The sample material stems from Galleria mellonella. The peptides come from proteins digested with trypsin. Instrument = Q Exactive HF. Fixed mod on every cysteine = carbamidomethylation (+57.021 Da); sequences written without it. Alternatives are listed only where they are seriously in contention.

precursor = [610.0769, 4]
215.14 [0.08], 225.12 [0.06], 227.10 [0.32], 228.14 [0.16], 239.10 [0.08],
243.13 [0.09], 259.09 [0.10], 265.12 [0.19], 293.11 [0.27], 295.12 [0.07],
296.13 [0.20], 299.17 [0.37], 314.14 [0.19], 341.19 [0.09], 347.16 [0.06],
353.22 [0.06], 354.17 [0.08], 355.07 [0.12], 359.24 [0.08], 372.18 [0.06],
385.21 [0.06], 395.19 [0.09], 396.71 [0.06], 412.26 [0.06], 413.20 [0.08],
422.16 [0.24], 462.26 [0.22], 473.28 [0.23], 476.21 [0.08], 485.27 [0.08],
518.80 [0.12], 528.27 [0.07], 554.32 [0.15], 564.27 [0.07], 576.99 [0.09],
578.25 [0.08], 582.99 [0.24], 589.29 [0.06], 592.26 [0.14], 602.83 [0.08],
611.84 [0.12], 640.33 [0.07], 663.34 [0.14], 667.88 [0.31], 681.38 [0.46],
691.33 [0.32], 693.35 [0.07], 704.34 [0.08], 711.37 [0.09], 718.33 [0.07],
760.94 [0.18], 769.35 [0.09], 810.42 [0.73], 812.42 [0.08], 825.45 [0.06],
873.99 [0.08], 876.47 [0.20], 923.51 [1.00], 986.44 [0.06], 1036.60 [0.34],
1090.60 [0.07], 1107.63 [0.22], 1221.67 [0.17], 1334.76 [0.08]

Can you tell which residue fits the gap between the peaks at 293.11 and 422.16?
The residue matching the gap of 129.05 is glutamate (E), residue mass 129.04.

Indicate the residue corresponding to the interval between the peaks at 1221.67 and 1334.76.
Taking the difference yields 113.09, in agreement with leucine or isoleucine (L/I), residue mass 113.08.

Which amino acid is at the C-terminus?
It is arginine (R).

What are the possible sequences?
YEELGVPESVLNAILEAHNAIR (confident, 99%)

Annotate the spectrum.
359.24 is y3, 473.28 is y4, 681.38 is y6, 341.19 is y6++, 810.42 is y7, 923.51 is y8, 462.26 is y8++, 1036.60 is y9, 518.80 is y9++, 1107.63 is y10, 554.32 is y10++, 1221.67 is y11, 1334.76 is y12, 667.88 is y12++, 760.94 is y14++, 825.45 is y15++, 873.99 is y16++, 582.99 is y16+++, 293.11 is b2, 422.16 is b3, 592.26 is b5, 691.33 is b6, 396.71 is y7-H2O++, 1090.60 is y10-NH3, 602.83 is y11-NH3++, 986.44 is b9-H2O, 265.12 is a2, 564.27 is a5, 663.34 is a6, 215.14 is EL-CO internal, 225.12 is EL-H2O internal, 227.10 is PE internal, 228.14 is LN internal, 243.13 is EL internal, 259.09 is EE internal, 296.13 is PES-H2O internal, 299.17 is LNA internal, 314.14 is PES internal, 354.17 is EEL-H2O internal, 372.18 is EEL internal, 412.26 is LNAI internal, 413.20 is VPES internal, 640.33 is PESVLN internal

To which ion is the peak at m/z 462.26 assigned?
That's y8++ at m/z 462.26, in other words the last 8 residues (LEAHNAIR), charge 2+.